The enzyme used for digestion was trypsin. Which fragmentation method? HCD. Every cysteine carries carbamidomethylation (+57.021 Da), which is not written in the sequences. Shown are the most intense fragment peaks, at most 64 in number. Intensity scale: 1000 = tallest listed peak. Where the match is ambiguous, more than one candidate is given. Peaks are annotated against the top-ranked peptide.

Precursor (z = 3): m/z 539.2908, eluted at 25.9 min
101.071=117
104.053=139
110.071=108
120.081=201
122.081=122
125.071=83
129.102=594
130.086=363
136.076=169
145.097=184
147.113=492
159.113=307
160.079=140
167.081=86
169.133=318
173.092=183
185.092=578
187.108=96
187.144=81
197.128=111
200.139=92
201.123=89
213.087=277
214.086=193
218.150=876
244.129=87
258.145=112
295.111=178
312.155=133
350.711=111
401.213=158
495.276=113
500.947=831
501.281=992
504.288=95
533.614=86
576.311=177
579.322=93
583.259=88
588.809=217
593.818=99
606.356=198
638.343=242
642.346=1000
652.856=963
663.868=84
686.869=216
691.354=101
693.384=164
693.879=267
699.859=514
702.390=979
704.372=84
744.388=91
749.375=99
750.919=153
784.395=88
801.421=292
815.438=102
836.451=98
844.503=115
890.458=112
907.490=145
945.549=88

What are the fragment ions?
147.113 is y1 +K | 218.150 is y2 +A | 576.311 is y5 +SRD | 704.372 is y6 +Q | 801.421 is y7 +P | 401.213 is y7 2+ | 579.322 is y10 2+ +RIS | 652.856 is y11 2+ +F | 702.390 is y12 2+ +V | 750.919 is y13 2+ +P | 500.947 is y13 3+ | 213.087 is b2 +DP | 312.155 is b3 +V | 815.438 is b7 | 642.346 is b11 2+ | 699.859 is b12 2+ +D | 129.102 is y1-H2O | 130.086 is y1-NH3 | 200.139 is y2-H2O | 201.123 is y2-NH3 | 784.395 is y7-NH3 | 693.384 is y12-H2O 2+ | 693.879 is y12-NH3 2+ | 185.092 is a2 | 533.614 is parent-NH3 3+ | 169.133 is int(PV-CO) | 197.128 is int(PV) | 101.071 is Q immonium | 120.081 is F immonium | 501.281 is y13 3+ isotope

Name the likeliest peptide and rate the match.
1) DPVFRISPQSRDAK, confident, 99%